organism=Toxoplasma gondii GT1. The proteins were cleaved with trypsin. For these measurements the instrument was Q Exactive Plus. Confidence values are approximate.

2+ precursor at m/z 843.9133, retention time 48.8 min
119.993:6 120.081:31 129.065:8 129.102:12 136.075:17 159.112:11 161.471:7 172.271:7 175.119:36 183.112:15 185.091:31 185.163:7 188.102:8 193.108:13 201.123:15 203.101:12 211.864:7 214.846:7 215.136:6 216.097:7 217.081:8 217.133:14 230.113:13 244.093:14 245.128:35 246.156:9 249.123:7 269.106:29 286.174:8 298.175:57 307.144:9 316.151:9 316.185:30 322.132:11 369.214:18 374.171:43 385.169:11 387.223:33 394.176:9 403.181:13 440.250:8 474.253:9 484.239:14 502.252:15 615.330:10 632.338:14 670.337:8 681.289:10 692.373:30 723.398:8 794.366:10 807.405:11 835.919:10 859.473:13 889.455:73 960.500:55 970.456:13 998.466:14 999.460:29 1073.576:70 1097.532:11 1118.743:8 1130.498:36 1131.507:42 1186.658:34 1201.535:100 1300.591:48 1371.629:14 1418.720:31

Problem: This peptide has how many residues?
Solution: Its length is 15 residues.

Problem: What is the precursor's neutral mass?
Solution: 1685.812 Da, from (m/z − 1.00728) × 2.

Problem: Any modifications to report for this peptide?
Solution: Reportable modification: yes; carbamidomethylation on C7.

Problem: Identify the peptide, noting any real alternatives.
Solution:
* TTLAVAC(+57.02)YDLGEFAR: high

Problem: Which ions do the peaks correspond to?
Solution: 120.081 (imm(F)), 136.075 (imm(Y)), 175.119 (y1), 185.091 (b2-H2O), 203.101 (b2), 246.156 (y2), 286.174 (int. TLA), 298.175 (b3-H2O), 316.185 (b3), 369.214 (b4-H2O), 387.223 (b4), 692.373 (y6), 807.405 (y7), 970.456 (y8), 1130.498 (y9), 1131.507 (y9 isotope), 1201.535 (y10), 1300.591 (y11), 1371.629 (y12)
Another precursor seems to contribute: NTPFEVGFLTDASC(+57.02)K (2+), giving 216.097 (b2), 307.144 (y2), 394.176 (y3), 681.289 (y6), 794.366 (y7), 998.466 (y9), 1097.532 (y10)